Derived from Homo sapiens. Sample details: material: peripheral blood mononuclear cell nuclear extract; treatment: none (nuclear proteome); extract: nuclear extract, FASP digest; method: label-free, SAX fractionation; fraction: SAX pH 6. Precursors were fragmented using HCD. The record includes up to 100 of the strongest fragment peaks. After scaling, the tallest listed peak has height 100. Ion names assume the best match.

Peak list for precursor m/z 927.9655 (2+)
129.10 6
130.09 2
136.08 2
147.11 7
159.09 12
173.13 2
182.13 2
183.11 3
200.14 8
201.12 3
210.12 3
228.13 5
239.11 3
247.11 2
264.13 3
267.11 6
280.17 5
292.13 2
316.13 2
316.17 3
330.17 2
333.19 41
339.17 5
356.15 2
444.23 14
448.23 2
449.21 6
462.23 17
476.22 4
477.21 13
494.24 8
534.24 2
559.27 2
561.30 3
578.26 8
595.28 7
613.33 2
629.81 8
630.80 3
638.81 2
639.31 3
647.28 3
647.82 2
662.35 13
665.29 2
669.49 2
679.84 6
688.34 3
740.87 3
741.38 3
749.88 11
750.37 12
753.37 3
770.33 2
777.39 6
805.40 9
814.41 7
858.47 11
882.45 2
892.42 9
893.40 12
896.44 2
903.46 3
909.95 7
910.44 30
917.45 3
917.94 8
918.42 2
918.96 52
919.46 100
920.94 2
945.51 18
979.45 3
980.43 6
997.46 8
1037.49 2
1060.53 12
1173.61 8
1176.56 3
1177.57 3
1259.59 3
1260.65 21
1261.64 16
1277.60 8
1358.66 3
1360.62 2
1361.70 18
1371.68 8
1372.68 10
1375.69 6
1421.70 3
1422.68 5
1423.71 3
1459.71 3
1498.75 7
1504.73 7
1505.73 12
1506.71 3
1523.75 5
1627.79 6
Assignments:
- 147.11: y1 +K
- 333.19: y2 +W
- 462.23: y3 +E
- 561.30: y4 +V
- 662.35: y5 +T
- 858.47: y7 +PV
- 945.51: y8 +S
- 1060.53: y9 +D
- 1173.61: y10 +L
- 1260.65: y11 +S
- 1361.70: y12 +T
- 1498.75: y13 +H
- 749.88: y13++
- 1627.79: y14 +E
- 814.41: y14++
- 228.13: b2 +QV
- 494.24: b4 +EH
- 595.28: b5 +T
- 997.46: b9
- 647.82: b12++ +PVT
- 129.10: y1-H2O
- 130.09: y1-NH3
- 316.17: y2-NH3
- 444.23: y3-H2O
- 740.87: y13-H2O++
- 805.40: y14-H2O++
- 210.12: b2-H2O
- 339.17: b3-H2O
- 476.22: b4-H2O
- 477.21: b4-NH3
- 578.26: b5-NH3
- 665.29: b6-NH3
- 777.39: b7-H2O
- 892.42: b8-H2O
- 893.40: b8-NH3
- 979.45: b9-H2O
- 980.43: b9-NH3
- 1176.56: b11-NH3
- 1277.60: b12-NH3
- 638.81: b12-H2O++
- 639.31: b12-NH3++
- 1375.69: b13-H2O
- 688.34: b13-H2O++
- 1504.73: b14-H2O
- 753.37: b14-NH3++
- 200.14: a2
- 918.96: p-H2O++
- 919.46: p-NH3++
- 173.13: int. SL-CO
- 183.11: int. SL-H2O
- 201.12: int. SL
- 239.11: int. HT
- 267.11: int. EH
- 316.13: int. EW
- 330.17: int. TVE
- 159.09: immonium W
- 750.37: y13++ isotope
- 1177.57: b11-NH3 isotope
- 1505.73: b14-H2O isotope
Potential peptides:
  QVEHTSLDSPVTVEWK, probability 99%
Theoretical neutral mass: 1853.9159 Da
Share of listed intensity explained: 76%
Bonds covered: 13 of 15
Protein: HLA class II histocompatibility antigen, DP beta 1 chain (HLA-DPB1, P04440)
Location: 201-216
Protein's organism: Homo sapiens
Measured neutral mass: 1853.916 Da